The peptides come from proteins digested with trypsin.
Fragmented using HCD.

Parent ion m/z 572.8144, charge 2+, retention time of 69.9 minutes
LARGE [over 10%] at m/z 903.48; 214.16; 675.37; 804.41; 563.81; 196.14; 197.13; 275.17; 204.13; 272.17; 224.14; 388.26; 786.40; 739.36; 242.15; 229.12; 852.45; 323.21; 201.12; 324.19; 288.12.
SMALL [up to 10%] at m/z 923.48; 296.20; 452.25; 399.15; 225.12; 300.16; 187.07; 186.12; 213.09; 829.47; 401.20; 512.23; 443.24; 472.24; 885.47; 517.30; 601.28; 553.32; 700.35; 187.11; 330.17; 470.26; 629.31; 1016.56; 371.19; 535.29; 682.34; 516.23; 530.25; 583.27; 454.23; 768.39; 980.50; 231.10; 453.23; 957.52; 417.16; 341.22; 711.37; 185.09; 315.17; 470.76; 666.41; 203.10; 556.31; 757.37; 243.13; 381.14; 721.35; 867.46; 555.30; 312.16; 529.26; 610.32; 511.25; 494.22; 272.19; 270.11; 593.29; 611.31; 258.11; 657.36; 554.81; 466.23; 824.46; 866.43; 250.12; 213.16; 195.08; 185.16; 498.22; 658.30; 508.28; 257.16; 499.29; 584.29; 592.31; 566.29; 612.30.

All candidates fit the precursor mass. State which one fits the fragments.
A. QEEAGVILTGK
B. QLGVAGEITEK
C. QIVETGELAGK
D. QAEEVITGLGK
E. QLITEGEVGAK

QIVETGELAGK, labeled C.

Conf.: 99%
Interpreted peaks: y(2) at 204.13; y(3) at 275.17; y(4) at 388.26; y(5) at 517.30; y(7) at 675.37; y(8) at 804.41; y(9) at 903.48; y(10) at 1016.56; b(2) at 242.15; b(3) at 341.22; b(4) at 470.26; b(7) at 757.37; y(2)-H2O at 186.12; y(2)-NH3 at 187.11; y(3)-H2O at 257.16; y(5)-H2O at 499.29; y(6)-H2O at 556.31; y(7)-H2O at 657.36; y(8)-H2O at 786.40; y(9)-H2O at 885.47; y(9)-H2O++ at 443.24; b(2)-H2O at 224.14; b(2)-NH3 at 225.12; b(3)-H2O at 323.21; b(3)-NH3 at 324.19; b(4)-NH3 at 453.23; b(6)-H2O at 610.32; b(6)-NH3 at 611.31; b(7)-H2O at 739.36; b(8)-H2O at 852.45; b(9)-H2O at 923.48; b(10)-H2O at 980.50; a(2) at 214.16; p-H2O++ at 563.81; internal IV-CO at 185.16; internal GE at 187.07; internal VE-CO at 201.12; internal ET-CO at 203.10; internal ET-H2O at 213.09; internal IV at 213.16; internal VE at 229.12; internal ET at 231.10; internal EL at 243.13; internal ETG-H2O at 270.11; internal ETG at 288.12; internal GEL at 300.16; internal VET-H2O at 312.16; internal VET at 330.17; internal GELA at 371.19; internal TGEL at 401.20; internal ETGE at 417.16